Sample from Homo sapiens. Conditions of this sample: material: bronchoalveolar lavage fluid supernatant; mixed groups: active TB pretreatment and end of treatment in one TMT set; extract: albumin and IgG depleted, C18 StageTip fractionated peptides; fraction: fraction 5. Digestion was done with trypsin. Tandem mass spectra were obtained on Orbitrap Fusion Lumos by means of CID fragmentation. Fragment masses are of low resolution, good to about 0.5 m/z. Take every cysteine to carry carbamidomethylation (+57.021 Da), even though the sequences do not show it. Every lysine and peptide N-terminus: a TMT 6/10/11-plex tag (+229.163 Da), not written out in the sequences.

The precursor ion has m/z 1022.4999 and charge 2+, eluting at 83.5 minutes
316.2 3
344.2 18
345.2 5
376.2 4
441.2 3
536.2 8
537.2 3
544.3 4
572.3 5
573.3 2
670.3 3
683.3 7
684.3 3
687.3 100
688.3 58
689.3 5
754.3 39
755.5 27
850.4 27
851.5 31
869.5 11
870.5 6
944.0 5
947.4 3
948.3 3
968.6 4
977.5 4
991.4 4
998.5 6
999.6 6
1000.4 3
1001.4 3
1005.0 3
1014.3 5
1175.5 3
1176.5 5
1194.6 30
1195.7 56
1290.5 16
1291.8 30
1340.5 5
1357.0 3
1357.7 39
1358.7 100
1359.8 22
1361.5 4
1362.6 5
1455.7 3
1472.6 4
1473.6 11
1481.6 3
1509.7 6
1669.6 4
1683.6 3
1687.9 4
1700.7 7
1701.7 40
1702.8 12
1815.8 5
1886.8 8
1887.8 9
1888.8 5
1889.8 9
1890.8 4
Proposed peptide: NPMDYPVEDAFCK
Reliability: secure
Not ruled out: none found
Mods: only the fixed ones
Monoisotopic mass: 2042.9847 Da
Explained intensity: 49%
Bond coverage: 12 of 12
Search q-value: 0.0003
Protein match: Retinoic acid-induced protein 3 (GPRC5A, Q8NFJ5)
Organism: Homo sapiens
Measured neutral mass: 2042.985 Da
Stretches of unproven order: none
Matched peaks: 687.3 (b4), 688.3 (b4 isotope), 1357.7 (y9), 754.3 (y4), 1194.6 (y8), 850.4 (b5), 344.2 (b1), 1290.5 (b9), 869.5 (y5), 536.2 (y2), 683.3 (y3), 1700.7 (y12), 998.5 (y6), 870.5 (y5 isotope), 572.3 (b3), 1340.5 (y9-NH3), 1176.5 (y8-H2O), 376.2 (y1), 1472.6 (y10), 1361.5 (b10), 544.3 (a3), 441.2 (b2), 316.2 (a1), 670.3 (b4-NH3), 1175.5 (b8), 684.3 (y3 isotope), 537.2 (y2 isotope), 947.4 (b6), 1455.7 (y10-NH3), 573.3 (b3 isotope)